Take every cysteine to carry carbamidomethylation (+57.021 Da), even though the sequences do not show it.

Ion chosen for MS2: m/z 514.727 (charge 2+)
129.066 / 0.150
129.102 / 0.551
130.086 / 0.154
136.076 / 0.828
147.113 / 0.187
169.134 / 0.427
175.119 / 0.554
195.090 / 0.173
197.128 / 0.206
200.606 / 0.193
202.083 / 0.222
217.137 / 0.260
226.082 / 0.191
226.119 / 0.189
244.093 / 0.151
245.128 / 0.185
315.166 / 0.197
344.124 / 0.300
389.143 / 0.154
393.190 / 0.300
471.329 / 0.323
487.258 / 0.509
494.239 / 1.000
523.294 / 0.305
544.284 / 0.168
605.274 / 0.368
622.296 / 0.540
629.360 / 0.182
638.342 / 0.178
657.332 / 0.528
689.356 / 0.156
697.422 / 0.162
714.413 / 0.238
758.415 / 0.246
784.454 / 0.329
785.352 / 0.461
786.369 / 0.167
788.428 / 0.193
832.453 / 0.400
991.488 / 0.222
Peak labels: y1+ = 175.119 | y3+ = 393.190 | y4+ = 494.239 | y5+ = 622.296 | y6+ = 785.352 | b2+ = 244.093 | y5-NH3+ = 605.274 | b2-H2O+ = 226.082 | b3-H2O+ = 389.143 | imm Y = 136.076
Putative peptide: ENYQTMSR
Confidence: 99%
Mods: none
Molecular formula: C41H65N13O16S
Intensity explained: 37%
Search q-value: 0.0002
Residues the ladder does not order: E1-N2, M6-S7

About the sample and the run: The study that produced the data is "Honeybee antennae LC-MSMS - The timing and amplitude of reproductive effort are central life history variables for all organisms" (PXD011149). Species: Apis mellifera. The digesting enzyme was trypsin. Analysis was carried out on Q Exactive.